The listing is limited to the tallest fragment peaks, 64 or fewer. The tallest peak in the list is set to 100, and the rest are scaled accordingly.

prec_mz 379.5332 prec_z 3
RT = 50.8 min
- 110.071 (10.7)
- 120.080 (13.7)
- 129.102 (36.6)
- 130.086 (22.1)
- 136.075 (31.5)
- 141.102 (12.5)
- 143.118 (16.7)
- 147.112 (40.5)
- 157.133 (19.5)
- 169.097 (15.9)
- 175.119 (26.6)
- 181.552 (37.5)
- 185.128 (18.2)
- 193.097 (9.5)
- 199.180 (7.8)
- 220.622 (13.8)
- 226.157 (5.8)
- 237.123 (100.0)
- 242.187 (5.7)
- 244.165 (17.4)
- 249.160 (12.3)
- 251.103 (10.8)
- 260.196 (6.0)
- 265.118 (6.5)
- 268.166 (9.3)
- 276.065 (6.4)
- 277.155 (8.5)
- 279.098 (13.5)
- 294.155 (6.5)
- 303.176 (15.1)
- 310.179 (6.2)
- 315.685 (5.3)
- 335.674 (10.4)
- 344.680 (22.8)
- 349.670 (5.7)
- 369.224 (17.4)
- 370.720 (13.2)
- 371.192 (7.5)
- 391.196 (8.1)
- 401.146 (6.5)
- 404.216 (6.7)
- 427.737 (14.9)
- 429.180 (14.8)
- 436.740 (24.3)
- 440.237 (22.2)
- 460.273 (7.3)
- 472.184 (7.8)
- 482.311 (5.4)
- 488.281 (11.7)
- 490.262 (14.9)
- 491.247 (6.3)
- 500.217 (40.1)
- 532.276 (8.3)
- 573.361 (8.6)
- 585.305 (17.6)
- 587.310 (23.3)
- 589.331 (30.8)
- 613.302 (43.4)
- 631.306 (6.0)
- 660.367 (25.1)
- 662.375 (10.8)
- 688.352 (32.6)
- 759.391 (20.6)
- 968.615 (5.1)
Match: TYLATFHQR
Posterior probability: 0.99
Mods: none; Monoisotopic mass: 1135.5774 Da; Mass error: +0.3 ppm; Share of listed intensity explained: 38%; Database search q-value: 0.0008; Taxon: Mus musculus; Specificity: one end was not made by the enzyme; Order taken from the database: T1-Y2
Peak annotations: 175.119 = y1 +R, 303.176 = y2 +Q, 440.237 = y3 +H, 220.622 = y3++, 587.310 = y4 +F, 294.155 = y4++, 688.352 = y5 +T, 344.680 = y5++, 759.391 = y6 +A, 436.740 = y7++ +L, 265.118 = b2 +TY, 335.674 = y5-H2O++, 371.192 = y6-H2O++, 427.737 = y7-H2O++, 532.276 = b5-H2O, 237.123 = a2, 110.071 = H immonium, 120.080 = F immonium, 136.075 = Y immonium

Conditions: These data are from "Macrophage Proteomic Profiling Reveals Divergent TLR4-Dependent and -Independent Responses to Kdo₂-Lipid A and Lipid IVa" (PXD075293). The sample material stems from Mus musculus. Recorded for this sample: strain: immortalized bone-marrow-derived macrophages (iBMDM); material: cells; genotype: wild type; treatment: Pam3CSK4 priming then transfected Kdo2-lipid A (double stimulation); time: 6 h priming then 24 h transfection. Digestion of the proteins employed trypsin. Instrument: LTQ Orbitrap Elite, HCD.